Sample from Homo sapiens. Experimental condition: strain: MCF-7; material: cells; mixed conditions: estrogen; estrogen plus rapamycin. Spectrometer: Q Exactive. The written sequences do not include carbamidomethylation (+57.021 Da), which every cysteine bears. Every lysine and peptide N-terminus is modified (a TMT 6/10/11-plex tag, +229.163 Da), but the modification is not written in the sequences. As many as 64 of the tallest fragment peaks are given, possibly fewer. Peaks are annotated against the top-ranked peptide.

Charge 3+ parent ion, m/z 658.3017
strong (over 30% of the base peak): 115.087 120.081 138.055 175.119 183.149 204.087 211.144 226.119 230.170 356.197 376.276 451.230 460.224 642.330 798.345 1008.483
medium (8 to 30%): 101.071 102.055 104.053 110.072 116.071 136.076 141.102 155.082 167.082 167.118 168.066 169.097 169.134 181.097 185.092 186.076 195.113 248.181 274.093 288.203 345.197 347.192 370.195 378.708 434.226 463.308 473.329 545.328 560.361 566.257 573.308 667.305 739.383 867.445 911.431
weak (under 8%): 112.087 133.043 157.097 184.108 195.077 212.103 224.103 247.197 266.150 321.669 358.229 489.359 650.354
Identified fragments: 175.12 y1+; 451.23 y3+; 226.12 y3++; 566.26 y4+; 667.31 y5+; 798.35 y6+; 911.43 y7+; 1008.48 y8+; 345.20 b1+; 460.22 b2+; 573.31 b3+; 642.33 b4-H3PO4+; 739.38 b5-H3PO4+; 867.45 b6-H3PO4+; 101.07 imm. Q; 102.06 imm. E; 104.05 imm. M; 112.09 imm. R-NH3; 120.08 imm. F; 230.17 intact tag
Potential peptides:
1) DDLS[Phospho]PQPLMTDFER (confidence 99%)
Calculated mass: 1971.8852 Da | Cleavages seen: 10 of 13 | Source protein: Intermembrane lipid transfer protein VPS13D (VPS13D, Q5THJ4) | Residues: 1135-1148